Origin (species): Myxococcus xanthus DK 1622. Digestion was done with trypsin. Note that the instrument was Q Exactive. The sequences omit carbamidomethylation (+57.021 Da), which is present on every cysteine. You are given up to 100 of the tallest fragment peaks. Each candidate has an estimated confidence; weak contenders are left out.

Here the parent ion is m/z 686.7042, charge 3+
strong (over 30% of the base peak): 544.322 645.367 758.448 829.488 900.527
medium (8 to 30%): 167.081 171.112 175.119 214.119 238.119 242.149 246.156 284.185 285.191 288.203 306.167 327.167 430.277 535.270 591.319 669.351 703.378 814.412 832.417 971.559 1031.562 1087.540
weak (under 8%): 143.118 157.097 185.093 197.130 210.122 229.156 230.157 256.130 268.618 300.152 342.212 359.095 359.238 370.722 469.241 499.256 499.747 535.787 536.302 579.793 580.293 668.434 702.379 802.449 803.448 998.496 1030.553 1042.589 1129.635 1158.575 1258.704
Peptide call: VGGVGELGYPSAAAALTNAIAR
Reliability: firm
PTMs: none
Elemental formula: C90H148N26O29
Precursor neutral mass: 2057.091 Da
Order not fixed by the main ion series: V1-G2, V4-E6, L7-G8
Annotated peaks: 175.119 -> y1, 246.156 -> y2, 359.238 -> y3, 430.277 -> y4, 544.322 -> y5, 645.367 -> y6, 758.448 -> y7, 829.488 -> y8, 900.527 -> y9, 971.559 -> y10, 1042.589 -> y11, 1129.635 -> y12, 157.097 -> b2, 214.119 -> b3, 499.256 -> b6, 669.351 -> b8, 832.417 -> b9, 1087.540 -> b12, 1158.575 -> b13, 342.212 -> y3-NH3, 370.722 -> y7-H2O^2+, 814.412 -> b9-H2O, 998.496 -> b11-H2O, 143.118 -> internal LG-CO, 167.081 -> internal PS-H2O, 171.112 -> internal LG, 185.093 -> internal PS, 238.119 -> internal PSA-H2O, 256.130 -> internal PSA, 327.167 -> internal PSAA, 469.241 -> internal PSAAAA